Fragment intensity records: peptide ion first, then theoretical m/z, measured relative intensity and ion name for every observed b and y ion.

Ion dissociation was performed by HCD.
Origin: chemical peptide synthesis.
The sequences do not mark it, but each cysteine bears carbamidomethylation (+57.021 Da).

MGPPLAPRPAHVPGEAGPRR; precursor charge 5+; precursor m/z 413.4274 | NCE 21
593.336=10000 "y17³⁺"
420.228=7227 "y8²⁺"
469.762=6440 "y9²⁺"
563.303=1504 "b11²⁺"
280.488=1333 "y8³⁺"
560.985=1171 "y16³⁺"
523.290=992 "y15³⁺"
499.611=981 "y14³⁺"
375.871=712 "b11³⁺"
189.069=616 "b2"
278.669=511 "y5²⁺"
408.894=481 "b12³⁺"
313.510=242 "y9³⁺"
371.701=236 "y7²⁺"
286.122=188 "b3"
612.837=139 "b12²⁺"
459.255=124 "b9²⁺"
494.773=122 "b10²⁺"
988.540=97 "b10"

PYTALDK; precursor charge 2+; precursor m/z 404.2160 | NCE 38
147.113=10000 "y1"
262.140=7515 "y2"
375.224=3440 "y3"
547.309=2805 "y5"
446.261=2646 "y4"
261.123=2223 "b2"
710.372=1998 "y6"
362.171=1136 "b3"

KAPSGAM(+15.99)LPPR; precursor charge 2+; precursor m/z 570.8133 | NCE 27
471.247=10000 "y9²⁺"
941.487=3230 "y9"
506.766=1547 "y10²⁺"
1012.524=966 "y10"
200.139=803 "b2"
369.224=718 "y3"
844.435=624 "y8"
757.403=498 "y7"
772.402=324 "b8"
629.344=216 "y5"
175.119=210 "y1"
482.309=148 "y4"
422.721=119 "y8²⁺"
272.172=114 "y2"
384.224=87 "b4"

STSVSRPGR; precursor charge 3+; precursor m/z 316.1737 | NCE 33
379.717=10000 "y7²⁺"
175.119=4368 "y1"
329.193=4084 "y3"
430.241=2659 "y8²⁺"
336.201=1907 "y6²⁺"
286.667=1663 "y5²⁺"
189.087=1439 "b2"

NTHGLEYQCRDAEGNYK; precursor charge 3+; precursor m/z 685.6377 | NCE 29
851.878=10000 "y14²⁺"
920.408=4105 "y15²⁺"
873.368=1613 "b15²⁺"
823.367=1416 "y13²⁺"
147.113=1403 "y1"
766.825=1323 "y12²⁺"
702.304=1214 "y11²⁺"
353.157=863 "b3"
310.176=726 "y2"
481.241=717 "y4"
816.347=583 "b14²⁺"
410.178=548 "b4"
652.305=496 "b6"
681.320=465 "y6"
787.836=451 "b13²⁺"
523.262=441 "b5"
954.900=334 "b16²⁺"
216.098=295 "b2"
630.283=262 "b10²⁺"
1112.479=252 "y9"
687.796=244 "b11²⁺"
796.347=228 "y7"
815.368=211 "b7"
620.772=201 "y10²⁺"
943.427=166 "b8"
610.283=164 "y5"

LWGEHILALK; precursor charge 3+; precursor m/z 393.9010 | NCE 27
440.766=10000 "y8²⁺"
533.806=9287 "y9²⁺"
147.113=4441 "y1"
347.734=2419 "y6²⁺"
444.318=2175 "y4"
557.402=1680 "y5"
694.461=1680 "y6"
880.525=1619 "y8"
920.499=1578 "b8"
260.197=1504 "y2"
331.234=1224 "y3"

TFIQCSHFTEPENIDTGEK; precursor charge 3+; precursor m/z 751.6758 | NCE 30
249.123=10000 "b2"
1002.474=8462 "y9"
1002.952=5547 "y17²⁺"
434.225=4990 "y4"
776.378=4612 "y7"
549.251=3645 "y5"
501.741=3137 "y9²⁺"
882.381=2290 "y15²⁺"
1232.564=2162 "y11"
946.410=1908 "y16²⁺"
333.177=1907 "y3"
147.113=1868 "y1"
874.388=1793 "b7"
905.421=1421 "y8"
1379.633=1344 "y12"
1131.516=1271 "y10"
758.849=1100 "y13²⁺"
662.336=1037 "y6"
1251.546=710 "b10"
362.207=675 "b3"
276.155=544 "y2"
626.277=456 "b10²⁺"

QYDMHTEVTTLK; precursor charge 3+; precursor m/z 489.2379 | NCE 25
587.792=10000 "y10²⁺"
530.279=4006 "y9²⁺"
464.759=2759 "y8²⁺"
462.292=2253 "y4"
669.324=2169 "y11²⁺"
791.451=2158 "y7"
561.361=1898 "y5"
147.113=1793 "y1"
396.229=1209 "y7²⁺"
690.403=1111 "y6"
361.245=687 "y3"
260.197=646 "y2"
928.510=195 "y8"
231.650=174 "y4²⁺"
292.129=155 "b2"

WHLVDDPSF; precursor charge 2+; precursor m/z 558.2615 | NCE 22
166.086=10000 "y1"
950.437=6782 "b8"
766.352=6021 "b6"
350.171=2659 "y3"
253.118=1841 "y2"
475.722=1785 "b8²⁺"
432.206=1709 "b7²⁺"
863.405=1364 "b7"
651.325=818 "b5"
536.298=746 "b4"
437.230=641 "b3"
324.146=448 "b2"